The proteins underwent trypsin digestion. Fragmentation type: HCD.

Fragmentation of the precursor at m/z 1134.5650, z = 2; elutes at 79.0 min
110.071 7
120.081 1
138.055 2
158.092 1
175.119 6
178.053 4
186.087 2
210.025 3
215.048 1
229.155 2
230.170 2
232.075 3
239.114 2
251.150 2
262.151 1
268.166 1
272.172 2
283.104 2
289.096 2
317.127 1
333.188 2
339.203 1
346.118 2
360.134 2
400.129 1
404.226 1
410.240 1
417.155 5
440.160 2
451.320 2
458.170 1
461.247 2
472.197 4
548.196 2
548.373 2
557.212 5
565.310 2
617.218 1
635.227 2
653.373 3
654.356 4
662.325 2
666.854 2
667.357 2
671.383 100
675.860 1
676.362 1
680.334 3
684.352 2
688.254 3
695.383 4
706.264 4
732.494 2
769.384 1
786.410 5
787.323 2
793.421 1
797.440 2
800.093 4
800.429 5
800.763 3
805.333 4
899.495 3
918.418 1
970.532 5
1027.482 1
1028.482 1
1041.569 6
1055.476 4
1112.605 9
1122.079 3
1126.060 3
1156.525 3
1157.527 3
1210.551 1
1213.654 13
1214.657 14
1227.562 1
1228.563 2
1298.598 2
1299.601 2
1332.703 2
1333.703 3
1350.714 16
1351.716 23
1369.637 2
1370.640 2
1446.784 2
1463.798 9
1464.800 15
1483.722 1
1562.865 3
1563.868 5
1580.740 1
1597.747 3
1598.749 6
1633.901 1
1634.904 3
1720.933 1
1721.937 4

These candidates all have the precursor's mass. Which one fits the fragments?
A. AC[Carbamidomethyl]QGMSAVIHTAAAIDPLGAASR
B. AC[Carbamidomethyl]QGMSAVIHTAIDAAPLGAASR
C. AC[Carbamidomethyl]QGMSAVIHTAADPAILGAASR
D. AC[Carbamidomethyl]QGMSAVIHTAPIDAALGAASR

Option A. The b and y ions that match come to 32 for A, 27 for B, 27 for C and 25 for D.

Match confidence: almost certain, 99%
Peaks accounted for: y7 (671.383); y14 iso1 (1351.716); y14 (1350.714); y15 iso1 (1464.800); y13 iso1 (1214.657); y13 (1213.654); y12 (1112.605); y15 (1463.798); immonium H (110.071); y11 (1041.569); y1 (175.119); y10 (970.532); y8 (786.410); b4 (417.155); b10 (1055.476); b7 (706.264); b8 (805.333); y7-17 (654.356); b2 (232.075); y9 (899.495); y7-18 (653.373); b11 iso1 (1157.527); b11 (1156.525); b7-18 (688.254); y16 (1562.865); p-17^2 (1126.060); b16 (1597.747); b13 iso1 (1299.601); y5 (461.247); int. C[Carbamidomethyl]Q (289.096); int. C[Carbamidomethyl]QG (346.118); b12 iso1 (1228.563); y14-18^2 iso1 (667.357); int. HT (239.114); int. QG (186.087); b8-18 (787.323); b14 iso1 (1370.640); b6 (635.227); b13 (1298.598); b5 (548.196); int. IH (251.150); b3 (360.134); y14-18^2 (666.854); y3 (333.188); y14-18 (1332.703); b14 (1369.637); int. PLGAA (410.240); b12 (1227.562); int. PLGA (339.203); b6-18 (617.218); b9 (918.418); y14^2 iso1 (676.362); y14^2 (675.860); int. QGM (317.127); int. PLG (268.166); a10 iso1 (1028.482); y1-17 (158.092); y17 (1633.901); y2 (262.151); a10 (1027.482); y18 (1720.933); y4 (404.226); y8-17 (769.384); b4-17 (400.129)